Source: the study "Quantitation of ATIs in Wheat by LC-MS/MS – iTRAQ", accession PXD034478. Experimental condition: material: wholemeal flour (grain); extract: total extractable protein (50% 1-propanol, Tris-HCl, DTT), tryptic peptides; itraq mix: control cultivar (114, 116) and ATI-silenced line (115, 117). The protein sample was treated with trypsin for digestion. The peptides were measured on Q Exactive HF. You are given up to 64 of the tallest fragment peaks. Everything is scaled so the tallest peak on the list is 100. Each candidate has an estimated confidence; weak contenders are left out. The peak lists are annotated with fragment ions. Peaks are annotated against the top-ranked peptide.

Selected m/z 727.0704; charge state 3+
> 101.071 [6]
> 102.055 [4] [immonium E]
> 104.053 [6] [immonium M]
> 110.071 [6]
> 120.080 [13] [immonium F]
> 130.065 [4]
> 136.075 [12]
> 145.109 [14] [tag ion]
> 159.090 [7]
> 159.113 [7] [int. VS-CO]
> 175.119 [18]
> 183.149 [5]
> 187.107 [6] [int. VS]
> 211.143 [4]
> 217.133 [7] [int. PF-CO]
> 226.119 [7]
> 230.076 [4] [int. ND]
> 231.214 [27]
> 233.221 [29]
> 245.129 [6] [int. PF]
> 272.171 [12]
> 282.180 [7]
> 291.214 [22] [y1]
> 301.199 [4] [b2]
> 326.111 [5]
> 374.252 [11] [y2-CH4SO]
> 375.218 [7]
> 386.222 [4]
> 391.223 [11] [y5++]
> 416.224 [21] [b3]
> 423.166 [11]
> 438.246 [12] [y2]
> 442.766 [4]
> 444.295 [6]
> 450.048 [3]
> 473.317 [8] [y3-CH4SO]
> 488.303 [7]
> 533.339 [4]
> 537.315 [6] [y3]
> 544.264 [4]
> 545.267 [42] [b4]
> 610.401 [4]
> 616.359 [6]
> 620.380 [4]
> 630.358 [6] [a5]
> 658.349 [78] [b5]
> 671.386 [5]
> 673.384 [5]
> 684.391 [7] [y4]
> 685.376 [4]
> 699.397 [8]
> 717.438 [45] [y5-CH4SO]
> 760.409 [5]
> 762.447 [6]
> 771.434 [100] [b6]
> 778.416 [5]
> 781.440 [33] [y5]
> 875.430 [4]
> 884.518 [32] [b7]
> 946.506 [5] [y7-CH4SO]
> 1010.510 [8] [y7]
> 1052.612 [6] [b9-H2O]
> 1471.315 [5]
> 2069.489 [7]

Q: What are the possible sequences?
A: [iTRAQ4plex]-GVDEILLVSVNDPFVM[Oxidation]K[iTRAQ4plex]
Assignment confidence: 0.99

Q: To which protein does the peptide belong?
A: Glutaredoxin-dependent peroxiredoxin (CFC21_041970, A0A9R1FJW6, Triticum aestivum), residues 70 to 86; it is shared, with other genes numbering 2.

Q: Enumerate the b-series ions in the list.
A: b2, b3, b4, b5, b6 and b7.

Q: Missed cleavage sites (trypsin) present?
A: Count: 0.